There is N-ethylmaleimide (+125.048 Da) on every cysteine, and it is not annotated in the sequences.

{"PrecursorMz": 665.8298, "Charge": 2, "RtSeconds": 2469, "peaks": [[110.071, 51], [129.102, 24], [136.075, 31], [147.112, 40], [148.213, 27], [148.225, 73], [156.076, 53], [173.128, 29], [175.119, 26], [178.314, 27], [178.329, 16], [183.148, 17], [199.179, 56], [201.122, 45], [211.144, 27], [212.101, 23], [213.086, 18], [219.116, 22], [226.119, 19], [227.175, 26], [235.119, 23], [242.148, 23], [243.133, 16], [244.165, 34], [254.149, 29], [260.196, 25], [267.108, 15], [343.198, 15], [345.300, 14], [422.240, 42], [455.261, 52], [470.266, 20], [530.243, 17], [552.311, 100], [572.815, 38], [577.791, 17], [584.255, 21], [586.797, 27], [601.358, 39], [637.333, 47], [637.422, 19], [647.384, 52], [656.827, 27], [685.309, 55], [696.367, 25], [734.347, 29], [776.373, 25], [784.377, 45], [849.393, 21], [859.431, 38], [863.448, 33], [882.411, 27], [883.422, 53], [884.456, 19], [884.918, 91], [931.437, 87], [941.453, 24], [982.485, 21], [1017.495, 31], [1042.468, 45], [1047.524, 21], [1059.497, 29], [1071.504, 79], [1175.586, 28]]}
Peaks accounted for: 156.076 -> y1; 584.255 -> y4; 685.309 -> y5; 784.377 -> y6; 931.437 -> y7; 1059.497 -> y8; 586.797 -> y9^2; 884.456 -> b8; 1047.524 -> b9; 1175.586 -> b10; 267.108 -> y2-17; 1042.468 -> y8-17; 577.791 -> y9-18^2; 254.149 -> b3-18; 244.165 -> a3; 656.827 -> parent-18^2; 343.198 -> internal TIQ; 110.071 -> immonium H; 136.075 -> immonium Y
Candidates, best first:
* GTIQFVTHYQH: near certain
PTMs: none | Formula: C61H87N17O17 | Error: -1.2 ppm | Explained intensity: 30% | Backbone bonds with an ion: 9 of 10

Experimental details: Species listed for the study: Yarrowia lipolytica and Rhodotorula toruloides. Conditions of this sample: strain: IFO0880; material: cells; method: label-free data-dependent acquisition, Orbitrap Fusion Lumos. enzyme=trypsin. MS/MS fragmentation: HCD.